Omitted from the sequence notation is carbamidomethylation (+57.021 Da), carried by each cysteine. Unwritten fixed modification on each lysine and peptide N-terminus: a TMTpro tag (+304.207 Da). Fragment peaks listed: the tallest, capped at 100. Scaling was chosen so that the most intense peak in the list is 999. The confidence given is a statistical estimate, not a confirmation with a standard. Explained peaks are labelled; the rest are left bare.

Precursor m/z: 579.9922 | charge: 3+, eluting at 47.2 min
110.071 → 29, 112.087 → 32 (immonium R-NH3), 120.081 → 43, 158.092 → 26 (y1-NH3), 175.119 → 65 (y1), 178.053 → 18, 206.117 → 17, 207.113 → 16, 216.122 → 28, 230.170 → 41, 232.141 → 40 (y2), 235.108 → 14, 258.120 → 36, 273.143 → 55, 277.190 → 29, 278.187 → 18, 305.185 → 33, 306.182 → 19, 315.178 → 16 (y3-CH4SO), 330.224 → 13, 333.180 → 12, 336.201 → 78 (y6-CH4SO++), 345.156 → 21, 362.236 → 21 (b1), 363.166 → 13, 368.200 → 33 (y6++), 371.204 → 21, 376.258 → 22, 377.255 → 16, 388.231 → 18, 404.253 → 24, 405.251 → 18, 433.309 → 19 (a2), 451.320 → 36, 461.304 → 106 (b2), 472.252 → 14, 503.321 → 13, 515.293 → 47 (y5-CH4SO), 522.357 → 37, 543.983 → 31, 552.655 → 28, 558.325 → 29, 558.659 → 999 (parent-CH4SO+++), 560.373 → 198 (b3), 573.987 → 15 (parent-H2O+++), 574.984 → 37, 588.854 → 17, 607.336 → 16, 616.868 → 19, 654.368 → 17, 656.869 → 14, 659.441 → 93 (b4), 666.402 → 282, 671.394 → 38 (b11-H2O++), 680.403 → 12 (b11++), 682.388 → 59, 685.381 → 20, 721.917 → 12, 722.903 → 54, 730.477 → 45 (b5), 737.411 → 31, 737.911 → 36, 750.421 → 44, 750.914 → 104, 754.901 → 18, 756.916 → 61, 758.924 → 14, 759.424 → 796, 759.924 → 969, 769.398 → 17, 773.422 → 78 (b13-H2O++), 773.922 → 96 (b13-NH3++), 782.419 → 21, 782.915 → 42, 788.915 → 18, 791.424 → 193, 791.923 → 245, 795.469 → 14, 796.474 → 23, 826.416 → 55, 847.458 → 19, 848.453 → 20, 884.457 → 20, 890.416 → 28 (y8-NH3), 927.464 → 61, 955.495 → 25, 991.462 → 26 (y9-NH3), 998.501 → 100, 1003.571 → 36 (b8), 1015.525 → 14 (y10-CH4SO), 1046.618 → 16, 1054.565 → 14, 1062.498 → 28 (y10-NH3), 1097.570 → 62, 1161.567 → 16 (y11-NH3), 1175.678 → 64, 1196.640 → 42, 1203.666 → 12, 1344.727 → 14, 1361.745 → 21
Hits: {"GVVVATGDRTVM[+15.9949]GR": 0.99}
Mods: oxidation on M12 | Molecular formula: C66[13C]7H129N21[15N]2O23S | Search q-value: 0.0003 | Precursor neutral mass: 1736.955 Da | Order not shown by the fragments: T6-D8, R9-V11

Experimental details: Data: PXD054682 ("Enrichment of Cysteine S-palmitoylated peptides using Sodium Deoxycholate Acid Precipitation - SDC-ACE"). The study's record names Acyrthosiphon pisum and Mus musculus. The sample: material: tissue membrane protein fraction (pooled TMT mix of six tissues); tmt channels: kidney, heart, brain, liver, brown adipose tissue, white adipose tissue (2 replicates each), tissue mixture; extract: SDC-ACE enriched de-palmitoylated peptides; method: TMTpro labelling, high pH RP fractionation, Orbitrap Exploris 480, HCD; fraction: high pH fraction 05. The digest was prepared with trypsin. Method used for fragmentation: HCD.